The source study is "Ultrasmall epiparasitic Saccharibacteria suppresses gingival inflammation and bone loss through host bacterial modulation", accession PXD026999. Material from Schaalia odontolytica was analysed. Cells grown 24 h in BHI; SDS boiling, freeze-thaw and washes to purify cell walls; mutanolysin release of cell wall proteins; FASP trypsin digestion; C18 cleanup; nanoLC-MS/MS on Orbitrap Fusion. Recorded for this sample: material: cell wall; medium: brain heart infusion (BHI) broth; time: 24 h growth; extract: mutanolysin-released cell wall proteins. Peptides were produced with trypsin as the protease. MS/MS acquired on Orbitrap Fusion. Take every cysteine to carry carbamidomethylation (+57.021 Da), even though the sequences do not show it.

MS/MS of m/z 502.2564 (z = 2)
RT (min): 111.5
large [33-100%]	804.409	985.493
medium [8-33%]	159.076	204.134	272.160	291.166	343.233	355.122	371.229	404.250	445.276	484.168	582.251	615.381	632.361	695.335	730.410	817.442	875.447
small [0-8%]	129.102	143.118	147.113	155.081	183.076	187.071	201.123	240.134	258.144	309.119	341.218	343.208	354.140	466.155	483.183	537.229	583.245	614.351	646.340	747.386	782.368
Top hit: QAGDEVISGK
Estimated confidence: 99%
Not ruled out: none in contention
PTMs: none; Molecular formula: C41H70N12O17; Calculated monoisotopic mass: 1002.4982 Da; Precursor error: +0.1 ppm; Matched intensity: 46%; Neutral mass: 1002.498 Da; Cleavage: one end was not made by the enzyme
Peak labels: y8 = 804.409, y3 = 291.166, y4 = 404.250, y6 = 632.361, b5-NH3 = 484.168, b6-H2O = 582.251, y9 = 875.447, b7-H2O = 695.335, b4-NH3 = 355.122, y2 = 204.134, internal IS = 201.123, y7 = 747.386, internal ISG = 258.144, b2-NH3 = 183.076, y6-H2O = 614.351, internal ISG-H2O = 240.134, y1-H2O = 129.102, y1 = 147.113, b4-H2O = 354.140, b5-H2O = 483.183, b8-H2O = 782.368